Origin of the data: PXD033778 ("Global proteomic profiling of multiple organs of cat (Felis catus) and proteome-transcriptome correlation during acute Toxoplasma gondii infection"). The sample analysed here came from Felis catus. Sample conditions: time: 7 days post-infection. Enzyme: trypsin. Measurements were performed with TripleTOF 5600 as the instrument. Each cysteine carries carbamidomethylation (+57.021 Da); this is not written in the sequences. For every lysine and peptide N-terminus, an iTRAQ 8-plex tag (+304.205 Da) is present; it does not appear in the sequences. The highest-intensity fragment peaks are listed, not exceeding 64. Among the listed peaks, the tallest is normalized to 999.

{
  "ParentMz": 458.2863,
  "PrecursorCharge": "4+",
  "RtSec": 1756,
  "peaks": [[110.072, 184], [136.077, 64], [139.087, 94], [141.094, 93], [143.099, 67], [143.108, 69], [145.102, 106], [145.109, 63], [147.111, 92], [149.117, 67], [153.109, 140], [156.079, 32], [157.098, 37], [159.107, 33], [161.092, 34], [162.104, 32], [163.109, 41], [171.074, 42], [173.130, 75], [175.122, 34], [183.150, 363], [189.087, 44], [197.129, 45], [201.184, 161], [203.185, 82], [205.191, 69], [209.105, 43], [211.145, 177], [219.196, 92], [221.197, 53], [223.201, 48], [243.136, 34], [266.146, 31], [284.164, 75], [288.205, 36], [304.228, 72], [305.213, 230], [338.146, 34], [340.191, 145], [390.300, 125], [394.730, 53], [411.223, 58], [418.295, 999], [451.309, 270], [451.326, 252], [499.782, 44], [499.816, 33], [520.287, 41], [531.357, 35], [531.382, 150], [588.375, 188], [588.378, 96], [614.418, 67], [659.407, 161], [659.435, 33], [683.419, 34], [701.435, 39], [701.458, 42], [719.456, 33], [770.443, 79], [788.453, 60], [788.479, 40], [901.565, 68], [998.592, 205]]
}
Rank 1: IITSLPIEAHK - 0.99
Mods: only the fixed ones | Elemental formula: C70[13C]14H144N20[15N]2O22 | Calculated monoisotopic mass: 1829.1236 Da | Precursor mass error: -4.1 ppm | Intensity explained: 39% | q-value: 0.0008 | Source protein: VWFA domain-containing protein (COL6A6, A0ABI7ZNB0) | Organism: Felis catus | Precursor neutral mass: 1829.116 Da | Stretches of unproven order: T3-S4, P6-I7, H10-K11
What each peak is:
* 110.072 = imm. H
* 305.213 = whole tag
* 338.146 = int. EAH
* 390.300 = a1
* 394.730 = y4²⁺
* 411.223 = int. PIEA
* 418.295 = b1
* 531.382 = b2
* 588.378 = y2
* 614.418 = b3-H2O
* 659.407 = y3
* 719.456 = b4
* 770.443 = y4-H2O
* 788.453 = y4
* 998.592 = y6